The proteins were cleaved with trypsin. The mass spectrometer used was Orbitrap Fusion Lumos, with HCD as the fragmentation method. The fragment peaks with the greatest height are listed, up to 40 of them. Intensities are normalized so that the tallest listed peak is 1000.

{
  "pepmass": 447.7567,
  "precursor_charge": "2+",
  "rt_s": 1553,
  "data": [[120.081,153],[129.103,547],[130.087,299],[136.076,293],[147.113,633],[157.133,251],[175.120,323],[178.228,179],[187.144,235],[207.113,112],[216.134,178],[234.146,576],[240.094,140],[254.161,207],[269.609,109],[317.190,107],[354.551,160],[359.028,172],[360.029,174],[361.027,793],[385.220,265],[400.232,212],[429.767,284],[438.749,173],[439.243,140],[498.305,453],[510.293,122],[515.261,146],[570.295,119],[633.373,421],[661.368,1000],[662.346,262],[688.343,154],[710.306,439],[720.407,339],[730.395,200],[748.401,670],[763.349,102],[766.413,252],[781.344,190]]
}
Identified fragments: 147.113 [y(1)]; 234.146 [y(2)]; 510.293 [y(4)]; 385.220 [b(3)]; 498.305 [b(4)]; 661.368 [b(5)]; 748.401 [b(6)]; 129.103 [y(1)-H2O]; 130.087 [y(1)-NH3]; 216.134 [y(2)-H2O]; 730.395 [b(6)-H2O]; 633.373 [a(5)]; 720.407 [a(6)]; 438.749 [prec-H2O++]; 439.243 [prec-NH3++]; 136.076 [imm(Y)]
Leading candidate: IRDIYSK (0.85) or LRDLYSK (0.10)
Modified residues: none; Theoretical neutral mass: 893.4971 Da; Matched intensity: 54%; Bonds covered: 4 of 6; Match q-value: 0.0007; Observed mass: 893.499 Da; Residues whose order the peaks leave open: I1-D3